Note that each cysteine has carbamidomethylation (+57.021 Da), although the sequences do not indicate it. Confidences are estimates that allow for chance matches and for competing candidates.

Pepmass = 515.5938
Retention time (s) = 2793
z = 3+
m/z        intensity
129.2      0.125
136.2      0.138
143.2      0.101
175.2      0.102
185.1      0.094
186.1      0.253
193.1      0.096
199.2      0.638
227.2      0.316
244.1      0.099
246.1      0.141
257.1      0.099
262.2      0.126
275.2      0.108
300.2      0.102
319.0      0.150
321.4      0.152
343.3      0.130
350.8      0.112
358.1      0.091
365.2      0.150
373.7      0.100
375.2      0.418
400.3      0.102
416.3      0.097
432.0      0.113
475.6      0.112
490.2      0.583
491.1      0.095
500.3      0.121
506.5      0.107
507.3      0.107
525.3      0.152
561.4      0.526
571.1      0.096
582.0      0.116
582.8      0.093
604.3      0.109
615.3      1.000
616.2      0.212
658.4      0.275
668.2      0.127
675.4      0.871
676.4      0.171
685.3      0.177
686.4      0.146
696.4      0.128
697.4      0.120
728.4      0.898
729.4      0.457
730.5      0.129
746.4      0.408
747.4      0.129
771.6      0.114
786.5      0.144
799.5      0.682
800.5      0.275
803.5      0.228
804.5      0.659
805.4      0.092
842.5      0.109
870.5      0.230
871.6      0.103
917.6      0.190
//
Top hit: DRVEDLAANADLSR
Conf.: almost certain
Alternatives: none in contention
Modified residues: none | Chemical formula: C62H105N21O25 | Precursor error: +0.3 ppm | Matched intensity: 58% | Bonds covered: 11 of 13 | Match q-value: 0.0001 | Protein's organism: Methylorubrum extorquens
Marked peaks:
- 175.2: y1
- 186.1: b3(2+)
- 244.1: a2 or y2-H2O
- 262.2: y2
- 343.3: a3
- 373.7: y7(2+)
- 375.2: y3
- 400.3: b7(2+) or y8-H2O(2+)
- 490.2: y4
- 491.1: y4 iso1
- 500.3: b4
- 561.4: y5
- 615.3: b5
- 616.2: b5 iso1
- 658.4: y6-NH3
- 675.4: y6
- 676.4: y6 iso1
- 728.4: b6
- 729.4: b6 iso1
- 746.4: y7
- 747.4: y7 iso1
- 799.5: b7
- 800.5: b7 iso1
- 870.5: b8
- 871.6: b8 iso1

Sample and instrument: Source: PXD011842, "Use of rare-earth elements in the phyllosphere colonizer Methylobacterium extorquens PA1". The analysed material came from Methylorubrum extorquens PA1. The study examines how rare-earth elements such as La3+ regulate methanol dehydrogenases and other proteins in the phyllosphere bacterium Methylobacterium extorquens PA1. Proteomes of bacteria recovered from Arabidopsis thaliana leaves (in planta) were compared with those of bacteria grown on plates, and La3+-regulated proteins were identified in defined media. The sample was digested using trypsin. Spectra were acquired by HCD fragmentation; the instrument was Orbitrap Fusion. Fragment masses are of low resolution, good to about 0.5 m/z.